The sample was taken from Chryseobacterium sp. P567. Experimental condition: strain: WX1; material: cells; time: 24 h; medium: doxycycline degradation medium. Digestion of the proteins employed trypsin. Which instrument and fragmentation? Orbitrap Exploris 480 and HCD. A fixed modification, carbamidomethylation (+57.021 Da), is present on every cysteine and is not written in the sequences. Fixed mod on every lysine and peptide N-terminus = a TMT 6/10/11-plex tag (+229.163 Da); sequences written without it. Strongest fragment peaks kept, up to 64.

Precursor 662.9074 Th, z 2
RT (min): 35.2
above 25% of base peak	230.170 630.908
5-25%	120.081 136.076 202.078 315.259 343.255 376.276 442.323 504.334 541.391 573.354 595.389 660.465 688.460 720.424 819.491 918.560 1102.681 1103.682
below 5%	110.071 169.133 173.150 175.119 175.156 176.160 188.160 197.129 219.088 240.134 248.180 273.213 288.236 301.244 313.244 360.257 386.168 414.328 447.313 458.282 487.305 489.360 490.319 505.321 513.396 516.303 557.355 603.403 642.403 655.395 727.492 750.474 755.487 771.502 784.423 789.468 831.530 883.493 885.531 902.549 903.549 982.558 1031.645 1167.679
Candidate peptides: {"IVVFM[Oxidation]NK": "99%"}
Modifications: oxidation on M5
Theoretical neutral mass: 1323.7990 Da
Explained intensity: 69%
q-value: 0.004
Order not shown by the fragments: none
Assigned peaks: 376.276 y1, 490.319 y2, 784.423 y4, 883.493 y5, 982.558 y6, 343.255 b1, 442.323 b2, 541.391 b3, 688.460 b4, 573.354 y3-CH4SO, 720.424 y4-CH4SO, 819.491 y5-CH4SO, 918.560 y6-CH4SO, 771.502 b5-CH4SO, 315.259 a1, 414.328 a2, 513.396 a3, 660.465 a4, 630.908 prec-CH4SO++, 120.081 imm. F, 230.170 intact tag